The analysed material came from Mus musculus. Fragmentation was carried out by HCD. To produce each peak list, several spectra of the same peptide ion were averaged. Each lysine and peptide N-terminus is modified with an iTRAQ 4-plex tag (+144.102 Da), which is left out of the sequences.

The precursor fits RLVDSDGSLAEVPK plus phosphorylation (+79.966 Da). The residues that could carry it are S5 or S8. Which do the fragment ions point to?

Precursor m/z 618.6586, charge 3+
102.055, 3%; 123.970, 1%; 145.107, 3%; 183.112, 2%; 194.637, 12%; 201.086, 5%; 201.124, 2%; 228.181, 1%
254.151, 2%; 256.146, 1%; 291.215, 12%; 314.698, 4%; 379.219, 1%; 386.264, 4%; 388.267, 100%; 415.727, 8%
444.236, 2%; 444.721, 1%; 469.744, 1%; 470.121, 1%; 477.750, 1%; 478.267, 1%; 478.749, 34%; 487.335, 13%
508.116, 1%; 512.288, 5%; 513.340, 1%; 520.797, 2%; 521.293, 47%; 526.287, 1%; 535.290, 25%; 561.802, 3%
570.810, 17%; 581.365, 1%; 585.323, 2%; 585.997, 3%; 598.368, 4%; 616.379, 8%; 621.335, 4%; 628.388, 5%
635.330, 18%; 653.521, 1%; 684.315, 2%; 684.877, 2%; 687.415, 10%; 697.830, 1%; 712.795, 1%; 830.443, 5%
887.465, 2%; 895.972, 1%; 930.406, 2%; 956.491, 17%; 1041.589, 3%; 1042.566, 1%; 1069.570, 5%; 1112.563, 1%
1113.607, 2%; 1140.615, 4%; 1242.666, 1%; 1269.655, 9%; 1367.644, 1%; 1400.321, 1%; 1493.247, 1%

A fit to b6^2+ at 415.727, b6 at 830.443 and b7 at 887.465 is obtained with S8 and not with S5. So it is S8: RLVDSDGS[Phospho]LAEVPK.

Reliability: very strong
Ion assignments:
y1 291.22
y2 388.27
y2^2+ 194.64
y3 487.34
y4 616.38
y5 687.42
b4 628.39
b4^2+ 314.70
b6 830.44
b6^2+ 415.73
b7 887.47
b7^2+ 444.24
b11 1367.64
b11^2+ 684.32
y4-18 598.37
y9-98^2+ 521.29
b8-98 956.49
b8-98^2+ 478.75
b9-98 1069.57
b9-98^2+ 535.29
b10-98 1140.62
b10-98^2+ 570.81
b11-98 1269.66
b11-98^2+ 635.33
prec-98^3+ 586.00
AE internal 201.09
E immonium 102.06
intact tag 145.11